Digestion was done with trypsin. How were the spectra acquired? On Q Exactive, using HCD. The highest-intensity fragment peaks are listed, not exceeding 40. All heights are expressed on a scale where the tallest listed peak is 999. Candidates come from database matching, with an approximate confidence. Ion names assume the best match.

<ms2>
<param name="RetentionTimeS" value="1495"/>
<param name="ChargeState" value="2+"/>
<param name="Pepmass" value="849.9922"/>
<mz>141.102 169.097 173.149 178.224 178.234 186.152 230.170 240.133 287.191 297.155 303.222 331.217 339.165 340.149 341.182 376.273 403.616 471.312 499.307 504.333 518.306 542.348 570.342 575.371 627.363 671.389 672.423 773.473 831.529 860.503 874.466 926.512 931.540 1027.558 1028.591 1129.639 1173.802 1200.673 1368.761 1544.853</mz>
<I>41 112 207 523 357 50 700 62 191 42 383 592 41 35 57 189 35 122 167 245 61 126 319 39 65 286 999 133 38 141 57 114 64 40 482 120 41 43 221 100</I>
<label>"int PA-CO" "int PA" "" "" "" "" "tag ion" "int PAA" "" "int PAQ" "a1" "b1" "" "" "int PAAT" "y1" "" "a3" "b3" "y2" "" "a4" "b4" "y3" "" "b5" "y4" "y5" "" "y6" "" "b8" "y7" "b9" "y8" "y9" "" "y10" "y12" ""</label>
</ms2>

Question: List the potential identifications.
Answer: (+229.16)-TPAATPASTPAQK(+229.16)
How sure: very strong, 99%
Alternatives: none in contention

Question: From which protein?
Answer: DNA repair protein XRCC1 (Xrcc1, Q9ESZ0), residues 281 to 293.

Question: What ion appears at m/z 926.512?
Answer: Ion: b8. m/z: 926.512. Corresponds to the first 8 residues (TPAATPAS), charge 1+.